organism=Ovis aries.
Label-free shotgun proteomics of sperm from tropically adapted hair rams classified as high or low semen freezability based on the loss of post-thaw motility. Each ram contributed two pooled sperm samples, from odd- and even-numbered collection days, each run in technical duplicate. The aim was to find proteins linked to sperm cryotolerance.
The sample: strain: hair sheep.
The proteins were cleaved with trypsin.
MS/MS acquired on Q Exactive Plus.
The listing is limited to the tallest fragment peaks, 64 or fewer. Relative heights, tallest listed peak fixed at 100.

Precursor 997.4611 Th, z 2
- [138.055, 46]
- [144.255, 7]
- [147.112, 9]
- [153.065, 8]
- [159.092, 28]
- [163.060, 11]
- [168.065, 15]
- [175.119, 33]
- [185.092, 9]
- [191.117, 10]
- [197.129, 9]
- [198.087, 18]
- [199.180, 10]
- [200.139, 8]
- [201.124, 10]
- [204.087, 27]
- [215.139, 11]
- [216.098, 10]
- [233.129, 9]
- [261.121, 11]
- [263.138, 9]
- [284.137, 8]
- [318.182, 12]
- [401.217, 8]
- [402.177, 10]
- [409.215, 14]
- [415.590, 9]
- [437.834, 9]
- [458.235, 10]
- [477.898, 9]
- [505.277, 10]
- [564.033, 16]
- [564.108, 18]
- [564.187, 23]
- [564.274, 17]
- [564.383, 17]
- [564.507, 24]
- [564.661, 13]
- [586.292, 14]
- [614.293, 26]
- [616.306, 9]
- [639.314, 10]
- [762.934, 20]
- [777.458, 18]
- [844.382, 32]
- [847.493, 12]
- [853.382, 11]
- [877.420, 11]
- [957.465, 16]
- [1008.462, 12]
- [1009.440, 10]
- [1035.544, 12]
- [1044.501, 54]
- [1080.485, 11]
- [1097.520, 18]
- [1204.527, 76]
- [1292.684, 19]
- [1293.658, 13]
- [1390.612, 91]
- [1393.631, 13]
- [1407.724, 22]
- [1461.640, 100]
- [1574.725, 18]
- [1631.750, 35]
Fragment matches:
* 175.12 = y1 +R
* 614.29 = y4 +YFE
* 844.38 = y6 +TE
* 957.47 = y7 +L
* 1044.50 = y8 +S
* 1204.53 = y9 +C[Carbamidomethyl]
* 1390.61 = y10 +W
* 1461.64 = y11 +A
* 1574.73 = y12 +L
* 1631.75 = y13 +G
* 216.10 = b3 +GSA
* 198.09 = b3-H2O
* 402.18 = b5-H2O
* 586.29 = b7-H2O
* 197.13 = internal LT-H2O
* 201.12 = internal SL
* 215.14 = internal LT
* 318.18 = internal FGL
* 159.09 = imm W
Peptide: GSAFGLAWC[Carbamidomethyl]SLTEYFER
Estimated confidence: 0.99
Theoretical neutral mass: 1992.9040 Da
Precursor error: +1.8 ppm
Intensity explained: 50%
Bonds covered: 11 of 16
Observed mass: 1992.908 Da
Peptide ends: one end was not made by the enzyme
Residues the ladder does not order: G1-A3, T12-E13, Y14-E16